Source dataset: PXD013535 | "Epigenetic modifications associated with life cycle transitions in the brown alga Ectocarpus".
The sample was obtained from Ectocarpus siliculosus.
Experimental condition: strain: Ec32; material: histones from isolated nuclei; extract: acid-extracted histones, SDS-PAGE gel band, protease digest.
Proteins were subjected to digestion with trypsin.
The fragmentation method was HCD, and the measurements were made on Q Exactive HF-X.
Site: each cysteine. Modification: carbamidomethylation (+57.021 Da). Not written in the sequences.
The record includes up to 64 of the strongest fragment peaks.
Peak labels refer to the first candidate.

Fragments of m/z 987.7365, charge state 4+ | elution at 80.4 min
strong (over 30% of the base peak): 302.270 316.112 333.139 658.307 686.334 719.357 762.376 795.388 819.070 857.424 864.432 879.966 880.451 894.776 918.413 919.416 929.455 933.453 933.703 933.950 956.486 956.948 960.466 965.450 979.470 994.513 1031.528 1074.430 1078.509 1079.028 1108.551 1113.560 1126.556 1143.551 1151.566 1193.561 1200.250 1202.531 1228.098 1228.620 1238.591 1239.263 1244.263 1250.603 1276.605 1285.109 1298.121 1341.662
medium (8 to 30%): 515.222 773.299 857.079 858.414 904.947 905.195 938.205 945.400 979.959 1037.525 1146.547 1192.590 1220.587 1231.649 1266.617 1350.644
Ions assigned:
333.139,y3 +DQA
1266.617,y11
1079.028,y19 2+
515.222,b4
773.299,b6 +EE
945.400,b8 +AT
1074.430,b9 +E
1202.531,b10 +K
658.307,b11 2+ +L
960.466,b16 2+
686.334,b17 3+ +H
719.357,b18 3+ +V
762.376,b19 3+ +E
1192.590,b20 2+ +V
795.388,b20 3+
1228.098,b21 2+ +A
819.070,b21 3+
1285.109,b22 2+ +N
857.079,b22 3+
1341.662,b23 2+ +I
894.776,b23 3+
956.486,b25 3+ +KG
1113.560,b29 3+
1151.566,b30 3+ +N
1244.263,b32 3+ +YD
316.112,y3-NH3
1276.605,b22-NH3 2+
Suggested sequence: RNEDEEATEKLYTLVQHVEVANIKGLQTENYDQA
Chance of being right: 99%
Mods: none; Cleavages seen: 20 of 33; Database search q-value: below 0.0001; Protein: 60S ribosomal protein L31 (Esi_0141_0063, D8LF70); Residues: 82-115